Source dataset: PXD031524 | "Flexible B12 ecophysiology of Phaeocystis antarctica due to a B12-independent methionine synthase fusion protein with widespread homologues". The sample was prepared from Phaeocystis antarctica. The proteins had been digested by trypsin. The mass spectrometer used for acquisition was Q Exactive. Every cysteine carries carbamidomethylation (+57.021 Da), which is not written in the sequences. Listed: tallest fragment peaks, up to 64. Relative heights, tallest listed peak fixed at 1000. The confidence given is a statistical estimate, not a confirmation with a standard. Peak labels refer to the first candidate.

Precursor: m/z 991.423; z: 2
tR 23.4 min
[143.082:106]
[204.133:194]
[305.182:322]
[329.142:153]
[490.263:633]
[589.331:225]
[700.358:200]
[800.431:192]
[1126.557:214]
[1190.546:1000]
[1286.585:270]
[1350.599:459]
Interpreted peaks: 204.133: y2, 305.182: y3, 490.263: y5, 589.331: y6, 1190.546: y11, 1350.599: y12, 143.082: b2, 700.358: y7-NH3, 800.431: y8-CH4SO, 1126.557: y11-CH4SO, 1286.585: y12-CH4SO
Plausible peptides:
- AAVDAGM(ox)CPNDM(ox)QVGQTGK: very likely, 90%
Mods: oxidation on M7 and oxidation on M12; Chemical formula: C77H128N24O31S3; Share of listed intensity explained: 96%; Precursor neutral mass: 1980.831 Da